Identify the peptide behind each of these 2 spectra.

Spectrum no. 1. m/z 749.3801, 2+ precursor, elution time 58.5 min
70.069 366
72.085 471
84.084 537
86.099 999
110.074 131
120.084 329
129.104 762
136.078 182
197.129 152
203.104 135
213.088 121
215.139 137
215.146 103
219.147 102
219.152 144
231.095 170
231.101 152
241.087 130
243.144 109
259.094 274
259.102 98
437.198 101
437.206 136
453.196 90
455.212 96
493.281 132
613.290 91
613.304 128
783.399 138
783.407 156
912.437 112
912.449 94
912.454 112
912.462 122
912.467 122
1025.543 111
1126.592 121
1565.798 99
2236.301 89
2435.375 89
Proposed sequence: EELTLEGIRQFY [98%]
Chemical formula: C68H104N16O22; Bond coverage: 6 of 11; Protein match: Eukaryotic initiation factor 4A-I (EIF4A1, P60842)
Ions assigned: 86.099 imm(L/I); 136.078 imm(Y); 231.095 a_2; 259.094 b_2; 455.212 b_4-H2O; 613.304 y_4; 783.407 y_6; 912.454 y_7; 1025.543 y_8; 1126.592 y_9

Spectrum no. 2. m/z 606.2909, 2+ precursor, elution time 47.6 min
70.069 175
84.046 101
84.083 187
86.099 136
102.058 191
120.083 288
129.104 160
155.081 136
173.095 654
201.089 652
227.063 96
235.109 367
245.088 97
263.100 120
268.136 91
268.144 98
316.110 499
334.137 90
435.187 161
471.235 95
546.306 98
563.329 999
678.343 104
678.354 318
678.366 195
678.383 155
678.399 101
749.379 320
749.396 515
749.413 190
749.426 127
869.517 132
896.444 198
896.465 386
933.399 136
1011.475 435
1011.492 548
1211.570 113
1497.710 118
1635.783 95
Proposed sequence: AEDFADQFLR [98%]
Chemical formula: C54H78N14O18; Bond coverage: 5 of 9; Protein match: Surfeit locus protein 4 (SURF4, O15260)
Ions assigned: 84.046 imm(E-H2O); 86.099 imm(L/I); 120.083 imm(F); 173.095 a_2; 201.089 b_2; 316.110 b_3; 546.306 y_4-NH3; 563.329 y_4; 678.354 y_5; 749.396 y_6; 896.465 y_7; 1011.492 y_8; 1211.570 precursor

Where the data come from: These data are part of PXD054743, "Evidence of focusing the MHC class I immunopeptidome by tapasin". The sample analysed here came from Homo sapiens. Sample details: strain: LCL 721.220; material: B-lymphoblast cell line; genotype: HLA-B*44:02 with tapasin; extract: MHC class I immunoaffinity purified peptides, acid eluted; fraction: 1. These peptides were analyzed without prior protease digestion. Acquisition instrument: TripleTOF 5600.